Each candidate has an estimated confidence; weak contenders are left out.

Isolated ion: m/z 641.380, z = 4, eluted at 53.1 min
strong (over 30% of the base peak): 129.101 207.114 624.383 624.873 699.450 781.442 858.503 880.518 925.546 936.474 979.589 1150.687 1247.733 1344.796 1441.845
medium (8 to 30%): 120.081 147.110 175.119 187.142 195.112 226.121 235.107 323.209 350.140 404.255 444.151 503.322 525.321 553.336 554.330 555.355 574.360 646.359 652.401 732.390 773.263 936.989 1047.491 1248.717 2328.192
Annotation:
175.12 y1 +R
404.26 y3 +TK
503.32 y4 +V
699.45 y6 +PV
925.55 y8 +PE
1150.69 y10 +PK
1247.73 y11 +P
624.38 y11^2+
1344.80 y12 +P
1441.85 y13 +P
553.34 b5
652.40 b6 +V
781.44 b7 +E
880.52 b8 +V
979.59 b9 +V
195.11 internal PP
323.21 internal PPK
646.36 internal PPPKPE
Candidate peptides:
  [Gln->pyro-Glu]-QTIKVVEVVAAPPPPKPEPVVTKR (99%)
Modifications: cyclisation to pyroglutamate on the N-terminus
Chemical formula: C119H200N30O32
Calculated monoisotopic mass: 2561.4945 Da
Bonds covered: 14 of 23
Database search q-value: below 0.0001
From protein: IF rod domain-containing protein (LOC109047310, A0A8C2BDE3)
Order not shown by the fragments: Q1-V5, P15-K16, P17-E18, P19-V20, T22-K23

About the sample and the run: Derived from Cyprinus carpio. Protein digestion was performed with trypsin. Data were collected on TripleTOF 5600.